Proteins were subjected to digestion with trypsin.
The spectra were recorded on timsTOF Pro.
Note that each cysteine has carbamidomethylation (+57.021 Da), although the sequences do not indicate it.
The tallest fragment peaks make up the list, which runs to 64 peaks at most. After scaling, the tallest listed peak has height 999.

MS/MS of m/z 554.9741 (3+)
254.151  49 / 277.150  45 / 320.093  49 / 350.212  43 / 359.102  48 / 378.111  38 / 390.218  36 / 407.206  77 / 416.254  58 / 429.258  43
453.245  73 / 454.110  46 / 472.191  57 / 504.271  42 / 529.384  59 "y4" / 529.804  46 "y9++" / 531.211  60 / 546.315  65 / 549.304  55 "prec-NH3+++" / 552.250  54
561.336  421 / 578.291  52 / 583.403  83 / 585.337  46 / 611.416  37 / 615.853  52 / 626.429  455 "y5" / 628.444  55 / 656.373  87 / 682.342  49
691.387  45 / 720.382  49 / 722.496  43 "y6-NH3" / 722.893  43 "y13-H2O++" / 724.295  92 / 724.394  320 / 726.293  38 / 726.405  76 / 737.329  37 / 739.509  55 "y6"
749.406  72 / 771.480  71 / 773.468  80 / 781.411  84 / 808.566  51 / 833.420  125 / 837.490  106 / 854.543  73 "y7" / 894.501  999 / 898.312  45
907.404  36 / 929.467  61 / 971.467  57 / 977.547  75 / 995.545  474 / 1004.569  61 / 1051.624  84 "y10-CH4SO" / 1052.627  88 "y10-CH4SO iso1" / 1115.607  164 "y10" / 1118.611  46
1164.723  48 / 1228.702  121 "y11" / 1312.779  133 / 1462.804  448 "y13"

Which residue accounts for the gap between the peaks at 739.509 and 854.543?
Gap: 115.034 | Match: aspartate (D) | Residue mass: 115.027

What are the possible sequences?
TVSFIGGM(ox)DIPLIRK
How sure: 99%

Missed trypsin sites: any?
Cleavage did not occur after R14; the total is 1.

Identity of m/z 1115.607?
At m/z 1115.607 the ion is y10, which denotes the last 10 residues (GGMDIPLIRK), charge 1+.

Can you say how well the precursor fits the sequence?
Calculation gives m/z 554.9798, hence an error of -10.2 ppm.